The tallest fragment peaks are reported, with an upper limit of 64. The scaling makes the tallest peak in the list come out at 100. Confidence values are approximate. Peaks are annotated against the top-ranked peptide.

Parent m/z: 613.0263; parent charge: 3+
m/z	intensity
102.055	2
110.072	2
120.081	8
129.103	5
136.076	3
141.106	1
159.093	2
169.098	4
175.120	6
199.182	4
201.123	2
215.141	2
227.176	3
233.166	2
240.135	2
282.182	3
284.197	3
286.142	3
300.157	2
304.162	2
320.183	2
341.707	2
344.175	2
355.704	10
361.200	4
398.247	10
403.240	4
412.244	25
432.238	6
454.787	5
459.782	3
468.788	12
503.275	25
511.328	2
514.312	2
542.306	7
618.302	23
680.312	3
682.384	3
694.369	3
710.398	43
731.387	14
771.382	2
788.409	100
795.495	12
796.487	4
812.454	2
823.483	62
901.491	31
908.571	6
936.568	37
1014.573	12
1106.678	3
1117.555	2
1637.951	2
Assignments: 175.120 [y1 +R], 361.200 [y2 +W], 432.238 [y3 +A], 503.275 [y4 +A], 618.302 [y5 +D], 731.387 [y6 +L], 788.409 [y7 +G], 901.491 [y8 +L], 1014.573 [y9 +L], 542.306 [b5], 320.183 [b6²⁺ +P], 710.398 [b7 +A], 355.704 [b7²⁺], 823.483 [b8 +I], 412.244 [b8²⁺], 936.568 [b9 +L], 468.788 [b9²⁺], 1106.678 [b11 +LG], 344.175 [y2-NH3], 771.382 [y7-NH3], 403.240 [b8-H2O²⁺], 459.782 [b9-H2O²⁺], 514.312 [a5], 908.571 [a9], 169.098 [PA internal], 199.182 [IL-CO internal], 215.141 [TL internal], 227.176 [IL internal], 282.182 [LPA internal], 284.197 [LLG internal], 286.142 [GLD internal], 300.157 [LDA internal], 159.093 [imm. W]
Putative peptide: GRNTLPAILLGLDAAWR (0.99)
Chemical formula: C83H137N25O22 | Monoisotopic mass: 1836.0370 Da | Error: +10.9 ppm | Intensity explained: 85% | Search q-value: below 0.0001 | Protein: mannose-1-phosphate guanylyltransferase (DVU_0697, Q72E81) | Location: 92-108 | Observed mass: 1836.057 Da | Order not shown by the fragments: G1-L5

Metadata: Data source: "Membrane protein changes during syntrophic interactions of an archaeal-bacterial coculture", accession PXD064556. Species in the dataset: Nitratidesulfovibrio vulgaris str. Hildenborough and Methanococcus maripaludis S2. Sample details: material: whole cells; medium: CCMA medium, anaerobic, 37 °C; time: stationary phase. The digesting enzyme was trypsin. The peptide ions were fragmented by HCD; the mass spectrometer was Orbitrap Exploris 480.